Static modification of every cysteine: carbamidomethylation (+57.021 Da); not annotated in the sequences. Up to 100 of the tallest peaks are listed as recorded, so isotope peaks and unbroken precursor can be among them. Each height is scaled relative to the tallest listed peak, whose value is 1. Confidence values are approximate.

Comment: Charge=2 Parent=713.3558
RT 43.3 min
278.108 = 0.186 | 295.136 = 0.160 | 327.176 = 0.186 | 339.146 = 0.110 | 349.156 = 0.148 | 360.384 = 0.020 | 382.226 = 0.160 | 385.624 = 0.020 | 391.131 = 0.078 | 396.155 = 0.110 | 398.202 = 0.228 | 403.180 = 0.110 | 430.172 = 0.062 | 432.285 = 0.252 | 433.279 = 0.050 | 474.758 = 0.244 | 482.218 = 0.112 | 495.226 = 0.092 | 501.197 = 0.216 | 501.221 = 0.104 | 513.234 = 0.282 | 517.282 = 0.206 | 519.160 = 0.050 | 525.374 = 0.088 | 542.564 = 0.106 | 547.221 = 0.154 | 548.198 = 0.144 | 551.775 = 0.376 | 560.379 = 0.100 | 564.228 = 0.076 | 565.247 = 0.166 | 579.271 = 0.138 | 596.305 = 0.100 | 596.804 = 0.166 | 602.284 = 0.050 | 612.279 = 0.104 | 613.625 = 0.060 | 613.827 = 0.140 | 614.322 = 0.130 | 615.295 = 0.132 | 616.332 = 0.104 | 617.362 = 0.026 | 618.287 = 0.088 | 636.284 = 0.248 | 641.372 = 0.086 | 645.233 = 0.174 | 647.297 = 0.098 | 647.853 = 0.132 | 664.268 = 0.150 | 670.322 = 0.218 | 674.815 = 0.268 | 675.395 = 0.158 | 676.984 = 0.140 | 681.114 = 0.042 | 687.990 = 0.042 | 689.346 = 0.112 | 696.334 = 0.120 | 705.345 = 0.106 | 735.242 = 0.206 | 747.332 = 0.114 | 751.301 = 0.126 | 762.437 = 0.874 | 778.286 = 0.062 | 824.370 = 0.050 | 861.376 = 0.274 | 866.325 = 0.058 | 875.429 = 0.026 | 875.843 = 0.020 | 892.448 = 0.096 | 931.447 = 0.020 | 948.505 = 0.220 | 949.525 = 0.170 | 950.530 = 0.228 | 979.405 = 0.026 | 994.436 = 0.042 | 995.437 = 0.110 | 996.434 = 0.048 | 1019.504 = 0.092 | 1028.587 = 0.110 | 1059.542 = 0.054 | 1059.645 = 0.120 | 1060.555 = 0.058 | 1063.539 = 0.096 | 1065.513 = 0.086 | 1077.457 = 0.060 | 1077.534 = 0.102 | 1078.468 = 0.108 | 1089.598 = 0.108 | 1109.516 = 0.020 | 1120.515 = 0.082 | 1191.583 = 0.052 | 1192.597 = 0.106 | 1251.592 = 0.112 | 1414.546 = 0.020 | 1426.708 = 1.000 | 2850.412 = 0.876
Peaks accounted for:
- 762.437: y7
- 432.285: y4
- 474.758: y8++
- 948.505: y8
- 675.395: y6
- 664.268: b5
- 349.156: b3
- 751.301: b6
- 1078.468: b9-NH3
- 1077.534: y9
- 560.379: y5
- 596.305: y10++
- 430.172: int(NEW)
- 1077.457: b9-H2O
- 866.325: b7
- 1060.555: y9-H2O M+1
- 1059.542: y9-H2O
- 1191.583: y10
- 994.436: b8
Putative IDs:
1. AYNEWSDKTIAK (99%)
PTMs: none; Theoretical neutral mass: 1424.6936 Da; Matched intensity: 22%; Bonds covered: 7 of 11; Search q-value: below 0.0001; From protein: ATP synthase subunit 4, mitochondrial (atp4, O94373); Residues: 112-123; Precursor neutral mass: 1424.697 Da

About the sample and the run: The sample was taken from Schizosaccharomyces pombe 927. Sample details: material: mitochondria; extract: anti-cMyc immunoprecipitate. The digestion used trypsin. Analysis was carried out on timsTOF Pro.